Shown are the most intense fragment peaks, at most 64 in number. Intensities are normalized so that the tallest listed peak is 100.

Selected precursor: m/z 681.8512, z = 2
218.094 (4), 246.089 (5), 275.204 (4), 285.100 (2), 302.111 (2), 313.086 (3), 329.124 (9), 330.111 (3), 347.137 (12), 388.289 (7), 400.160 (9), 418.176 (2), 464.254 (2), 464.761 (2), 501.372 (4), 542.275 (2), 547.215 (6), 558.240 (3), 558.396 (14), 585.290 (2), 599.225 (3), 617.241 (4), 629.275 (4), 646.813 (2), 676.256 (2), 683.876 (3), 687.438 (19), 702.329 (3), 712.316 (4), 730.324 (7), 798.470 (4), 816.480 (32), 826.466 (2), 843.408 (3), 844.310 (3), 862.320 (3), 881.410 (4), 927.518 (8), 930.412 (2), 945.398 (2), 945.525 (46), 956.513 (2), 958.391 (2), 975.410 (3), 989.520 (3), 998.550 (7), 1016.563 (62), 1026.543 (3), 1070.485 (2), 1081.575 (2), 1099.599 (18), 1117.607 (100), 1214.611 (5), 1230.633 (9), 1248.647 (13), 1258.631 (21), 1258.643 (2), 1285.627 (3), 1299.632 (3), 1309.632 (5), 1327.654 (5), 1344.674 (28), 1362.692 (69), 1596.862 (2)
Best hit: NMTAEEEGLLKK
Chance of being right: 99%
Competing matches: none
PTMs: none
Precursor error: +1.3 ppm
Cleavages seen: 10 of 11
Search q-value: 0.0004
From protein: L-lactate dehydrogenase C chain (Ldhc, P00342)
Protein positions: 307-318
Organism: Mus musculus
Specificity: one end was not made by the enzyme
Residues whose order the peaks leave open: none
Fragment assignments: 218.094 [a2], 246.089 [b2], 275.204 [y2], 329.124 [b3-H2O], 330.111 [b3-NH3], 347.137 [b3], 388.289 [y3], 400.160 [b4-H2O], 418.176 [b4], 464.254 [y8-H2O++], 501.372 [y4], 547.215 [b5], 558.396 [y5], 676.256 [b6], 687.438 [y6], 798.470 [y7-H2O], 816.480 [y7], 844.310 [b8-H2O], 862.320 [b8], 927.518 [y8-H2O], 945.525 [y8], 958.391 [b9-NH3], 975.410 [b9], 998.550 [y9-H2O], 1016.563 [y9], 1070.485 [b10-H2O], 1099.599 [y10-H2O], 1117.607 [y10], 1230.633 [y11-H2O], 1248.647 [y11], 1362.692 [parent]

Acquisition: The sample material stems from Mus musculus. The study asks how loss of the transmembrane protein TMEM232 causes immotile, malformed sperm and male infertility in mice. Sperm from caudal epididymides of three Tmem232 knockout and three wild-type adult mice were compared by TMT-labelled quantitative proteomics. Recorded for this sample: material: sperm from caudal epididymis; time: 8 weeks old; multiplexed genotypes: Tmem232 knockout and wild type. Digestion enzyme: trypsin. The data come from timsTOF Pro. Fragment m/z values are singly charged equivalents where a charge could be assigned, and as recorded otherwise.